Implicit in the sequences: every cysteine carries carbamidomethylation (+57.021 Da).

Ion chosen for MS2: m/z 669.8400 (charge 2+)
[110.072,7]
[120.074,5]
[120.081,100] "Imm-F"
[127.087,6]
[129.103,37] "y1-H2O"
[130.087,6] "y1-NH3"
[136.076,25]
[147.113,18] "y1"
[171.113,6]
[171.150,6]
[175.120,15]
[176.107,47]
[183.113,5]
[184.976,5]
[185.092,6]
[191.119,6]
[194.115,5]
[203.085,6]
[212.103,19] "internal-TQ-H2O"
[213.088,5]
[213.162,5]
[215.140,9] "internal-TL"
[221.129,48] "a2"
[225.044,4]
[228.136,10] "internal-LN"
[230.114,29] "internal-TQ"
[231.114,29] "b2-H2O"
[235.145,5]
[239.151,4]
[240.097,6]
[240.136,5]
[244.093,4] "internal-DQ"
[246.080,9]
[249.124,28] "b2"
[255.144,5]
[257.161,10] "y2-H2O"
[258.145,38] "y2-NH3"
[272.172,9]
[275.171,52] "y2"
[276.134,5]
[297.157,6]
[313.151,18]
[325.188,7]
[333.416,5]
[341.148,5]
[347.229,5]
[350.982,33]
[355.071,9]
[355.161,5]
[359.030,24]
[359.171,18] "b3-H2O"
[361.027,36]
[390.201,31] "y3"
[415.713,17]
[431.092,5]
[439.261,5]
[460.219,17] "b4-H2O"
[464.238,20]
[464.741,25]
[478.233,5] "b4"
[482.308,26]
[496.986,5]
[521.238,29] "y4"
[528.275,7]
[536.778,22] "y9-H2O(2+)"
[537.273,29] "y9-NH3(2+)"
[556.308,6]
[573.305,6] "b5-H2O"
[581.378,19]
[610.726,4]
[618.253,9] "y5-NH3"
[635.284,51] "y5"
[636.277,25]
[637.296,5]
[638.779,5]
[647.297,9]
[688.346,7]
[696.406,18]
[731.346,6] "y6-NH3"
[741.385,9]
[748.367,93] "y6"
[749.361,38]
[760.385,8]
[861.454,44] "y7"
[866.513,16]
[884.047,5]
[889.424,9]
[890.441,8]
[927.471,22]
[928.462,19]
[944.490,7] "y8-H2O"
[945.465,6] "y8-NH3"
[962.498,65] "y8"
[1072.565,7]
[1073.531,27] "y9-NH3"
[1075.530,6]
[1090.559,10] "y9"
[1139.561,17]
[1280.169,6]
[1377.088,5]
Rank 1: FTQTLLNMDQK
Probability: 99%
Mods: none; Molecular formula: C58H95N15O19S; Precursor error: +0.4 ppm; Matched intensity: 55%; Backbone bonds with an ion: 9 of 10; Taxon: Homo sapiens; Order not fixed by the main ion series: F1-T2

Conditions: This sample is of Homo sapiens origin. Fragment ions were generated by HCD.